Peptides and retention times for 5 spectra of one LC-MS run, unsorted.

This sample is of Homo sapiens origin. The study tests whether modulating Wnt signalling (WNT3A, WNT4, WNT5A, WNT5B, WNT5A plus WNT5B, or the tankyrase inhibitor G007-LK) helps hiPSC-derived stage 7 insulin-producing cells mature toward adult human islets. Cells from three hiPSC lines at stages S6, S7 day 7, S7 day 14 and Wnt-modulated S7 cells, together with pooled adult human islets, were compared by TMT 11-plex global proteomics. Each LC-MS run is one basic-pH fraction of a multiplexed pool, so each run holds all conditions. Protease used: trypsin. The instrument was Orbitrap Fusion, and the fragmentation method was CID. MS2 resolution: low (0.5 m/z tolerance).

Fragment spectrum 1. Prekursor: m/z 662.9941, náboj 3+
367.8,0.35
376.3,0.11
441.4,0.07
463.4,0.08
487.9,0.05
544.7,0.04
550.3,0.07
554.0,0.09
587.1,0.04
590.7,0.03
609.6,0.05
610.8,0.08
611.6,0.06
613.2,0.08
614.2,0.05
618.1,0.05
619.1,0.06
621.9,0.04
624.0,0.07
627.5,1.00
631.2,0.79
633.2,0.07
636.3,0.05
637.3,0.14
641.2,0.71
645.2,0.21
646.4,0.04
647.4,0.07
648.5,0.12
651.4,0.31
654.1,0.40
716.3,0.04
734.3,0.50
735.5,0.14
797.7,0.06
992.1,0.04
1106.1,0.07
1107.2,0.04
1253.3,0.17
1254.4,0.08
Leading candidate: (tmt)-NTSEDSENFPSSSK(tmt) - 0.99
Ion assignments:
- 367.8: y5++
- 376.3: y1
- 441.4: y6++
- 463.4: y2
- 487.9: b7-H2O++
- 544.7: b8-H2O++
- 550.3: y3
- 554.0: b8++ or y8-H2O++
- 627.5: b9++
- 637.3: y4
- 716.3: y5-H2O
- 734.3: y5
- 735.5: y5 isotope
- 1253.3: b9
- 1254.4: b9 isotope
Retention time: 34.0 min

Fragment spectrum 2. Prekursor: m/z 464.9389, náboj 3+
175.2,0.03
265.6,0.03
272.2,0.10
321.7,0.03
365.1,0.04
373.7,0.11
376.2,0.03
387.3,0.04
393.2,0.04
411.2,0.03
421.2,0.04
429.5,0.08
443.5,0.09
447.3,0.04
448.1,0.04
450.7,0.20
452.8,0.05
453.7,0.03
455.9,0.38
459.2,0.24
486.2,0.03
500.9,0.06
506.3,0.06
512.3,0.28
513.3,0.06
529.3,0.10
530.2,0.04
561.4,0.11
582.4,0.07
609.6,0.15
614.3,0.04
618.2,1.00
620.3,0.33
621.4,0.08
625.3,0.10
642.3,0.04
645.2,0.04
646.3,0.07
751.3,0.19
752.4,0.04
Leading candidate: (tmt)-YINMLTRPR - 0.99
Ion assignments:
- 175.2: y1
- 272.2: y2
- 321.7: y5++
- 376.2: b4++
- 387.3: y6++
- 393.2: b1
- 411.2: y3-NH3
- 459.2: precursor-H2O+++
- 500.9: y8++
- 506.3: b2
- 512.3: y4-NH3
- 513.3: y4-NH3 isotope
- 529.3: y4
- 530.2: y4 isotope
- 561.4: b7++
- 609.6: b8++
- 620.3: b3
- 621.4: b3 isotope
- 625.3: y5-NH3
- 642.3: y5
- 751.3: b4
- 752.4: b4 isotope
Retention time: 58.1 min

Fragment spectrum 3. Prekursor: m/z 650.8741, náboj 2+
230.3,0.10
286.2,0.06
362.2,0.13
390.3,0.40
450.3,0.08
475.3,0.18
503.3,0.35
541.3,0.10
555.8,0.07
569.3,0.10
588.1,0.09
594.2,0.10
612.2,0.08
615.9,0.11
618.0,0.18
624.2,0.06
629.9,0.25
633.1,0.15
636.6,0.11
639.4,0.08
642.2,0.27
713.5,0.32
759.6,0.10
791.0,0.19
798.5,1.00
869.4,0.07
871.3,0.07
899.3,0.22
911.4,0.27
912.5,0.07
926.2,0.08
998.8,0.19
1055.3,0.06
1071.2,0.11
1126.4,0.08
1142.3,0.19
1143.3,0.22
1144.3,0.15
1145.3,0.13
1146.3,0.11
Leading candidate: (tmt)-C(cam)IPLWVGAR - 0.99
Ion assignments:
- 286.2: y3-NH3
- 362.2: a1
- 390.3: b1
- 475.3: a2
- 503.3: b2
- 642.2: precursor-H2O++
- 713.5: b4
- 798.5: y7
Retention time: 119.4 min

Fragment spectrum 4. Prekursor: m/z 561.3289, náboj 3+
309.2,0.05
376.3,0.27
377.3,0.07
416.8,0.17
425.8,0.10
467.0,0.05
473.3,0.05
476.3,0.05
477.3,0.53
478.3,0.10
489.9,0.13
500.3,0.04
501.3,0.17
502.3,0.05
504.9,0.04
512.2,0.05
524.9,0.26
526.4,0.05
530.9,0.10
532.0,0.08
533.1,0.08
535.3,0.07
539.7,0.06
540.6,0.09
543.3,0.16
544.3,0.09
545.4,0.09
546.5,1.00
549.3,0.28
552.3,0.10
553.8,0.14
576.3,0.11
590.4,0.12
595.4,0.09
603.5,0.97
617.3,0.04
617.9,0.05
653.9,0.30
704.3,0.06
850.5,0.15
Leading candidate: (tmt)-C(cam)LFTVQQVTK(tmt) - 0.99
Ion assignments:
- 376.3: y1
- 377.3: y1 isotope
- 416.8: y5++ or b5-H2O++
- 425.8: b5++
- 477.3: y2
- 478.3: y2 isotope
- 489.9: b6++
- 553.8: b7++
- 576.3: y3
- 590.4: y8++
- 603.5: b8++
- 653.9: b9++
- 704.3: y4
- 850.5: b5
Retention time: 109.3 min

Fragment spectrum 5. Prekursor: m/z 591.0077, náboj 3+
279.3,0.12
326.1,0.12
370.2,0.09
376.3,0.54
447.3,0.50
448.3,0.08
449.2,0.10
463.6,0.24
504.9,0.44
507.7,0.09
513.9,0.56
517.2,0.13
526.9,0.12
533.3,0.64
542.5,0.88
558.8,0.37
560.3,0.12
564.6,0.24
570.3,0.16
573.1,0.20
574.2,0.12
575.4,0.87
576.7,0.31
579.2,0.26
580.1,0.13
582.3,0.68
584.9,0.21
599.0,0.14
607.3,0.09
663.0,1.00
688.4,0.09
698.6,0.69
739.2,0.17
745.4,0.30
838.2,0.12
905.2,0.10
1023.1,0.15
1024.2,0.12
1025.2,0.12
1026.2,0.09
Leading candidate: (tmt)-QHMLWTGIQAK(tmt) - 0.99
Ion assignments:
- 370.2: b4++
- 376.3: y1
- 447.3: y2
- 448.3: y2 isotope
- 463.6: b5++
- 504.9: b6-H2O++
- 513.9: b6++
- 517.2: y7++
- 533.3: b7-H2O++
- 542.5: b7++
- 575.4: y3
- 599.0: b8++
- 663.0: b9++
- 688.4: y4
- 698.6: b10++
- 745.4: y5
Retention time: 83.5 min